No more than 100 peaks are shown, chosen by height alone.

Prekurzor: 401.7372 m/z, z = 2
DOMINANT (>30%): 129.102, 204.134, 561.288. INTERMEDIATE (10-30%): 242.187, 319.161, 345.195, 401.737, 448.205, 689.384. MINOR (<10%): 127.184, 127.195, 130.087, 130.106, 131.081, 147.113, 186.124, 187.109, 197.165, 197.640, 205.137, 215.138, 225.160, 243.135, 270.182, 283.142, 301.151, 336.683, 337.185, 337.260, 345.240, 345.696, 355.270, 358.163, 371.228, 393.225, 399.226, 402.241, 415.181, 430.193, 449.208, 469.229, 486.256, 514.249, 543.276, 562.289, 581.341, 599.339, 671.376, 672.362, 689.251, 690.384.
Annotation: y1+ = 147.113, y2+ = 204.134, y4+ = 448.205, y5+ = 561.288, y6+ = 689.384, y6++ = 345.195, b2+ = 242.187, b3+ = 355.270, b5+ = 599.339, y1-H2O+ = 129.102, y1-NH3+ = 130.087, y2-H2O+ = 186.124, y2-NH3+ = 187.109, y4-H2O+ = 430.193, y5-H2O+ = 543.276, y6-H2O+ = 671.376, y6-NH3+ = 672.362, y6-NH3++ = 336.683, b2-NH3+ = 225.160, b3-H2O+ = 337.260, p-NH3++ = 393.225, p++ = 401.737, internal LDE = 358.163, internal LDEG = 415.181, internal KLDE = 486.256, y1-H2O+ iso1 = 130.106, y2+ iso1 = 205.137, y6-NH3++ iso1 = 337.185, y6++ iso1 = 345.696, p++ iso1 = 402.241, y4+ iso1 = 449.208, y5+ iso1 = 562.289, y6+ iso1 = 690.384
Likeliest peptide: LKLDEGK
Certainty: tentative
Other contenders: IKIEDGK, doubtful
Observed mass: 801.460 Da

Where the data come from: Protease used: trypsin. How were the ions fragmented? By HCD.